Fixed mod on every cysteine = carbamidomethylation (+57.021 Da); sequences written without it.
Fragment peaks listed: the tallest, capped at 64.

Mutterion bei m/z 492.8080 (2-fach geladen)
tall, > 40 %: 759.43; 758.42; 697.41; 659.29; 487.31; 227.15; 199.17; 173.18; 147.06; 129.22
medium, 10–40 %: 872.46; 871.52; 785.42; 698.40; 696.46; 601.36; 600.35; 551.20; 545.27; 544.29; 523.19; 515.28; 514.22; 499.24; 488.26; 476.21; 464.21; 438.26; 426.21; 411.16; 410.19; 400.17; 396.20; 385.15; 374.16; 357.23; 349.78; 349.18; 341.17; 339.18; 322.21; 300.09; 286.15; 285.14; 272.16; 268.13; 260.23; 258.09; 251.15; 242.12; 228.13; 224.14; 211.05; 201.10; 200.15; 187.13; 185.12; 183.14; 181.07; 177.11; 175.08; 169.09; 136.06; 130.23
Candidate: ILVDGINIK
Estimated confidence: 0.99
Other candidates: n/a
Mods: none
Theoretical neutral mass: 983.6015 Da
Error: -0.1 ppm
Bond coverage: 8 of 8
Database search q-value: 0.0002
From protein: ABC transporter related (Tery_2306, Q112P4)
Position in protein: 429-437
Precursor neutral mass: 983.601 Da
Residues the ladder does not order: none
Fragment ions:
199.17  a2
758.42  y7
487.31  y4
147.06  y1
659.29  y6
759.43  y7 13C
227.15  b2
544.29  y5
374.16  y3
488.26  y4 13C
242.12  y2-18
260.23  y2
871.52  y8

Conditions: Source organism: Trichodesmium erythraeum IMS101. Experimental condition: strain: IMS101. Enzymatic digestion was performed using trypsin. Instrument used: Orbitrap Fusion. Fragment m/z values are accurate only to about 0.5.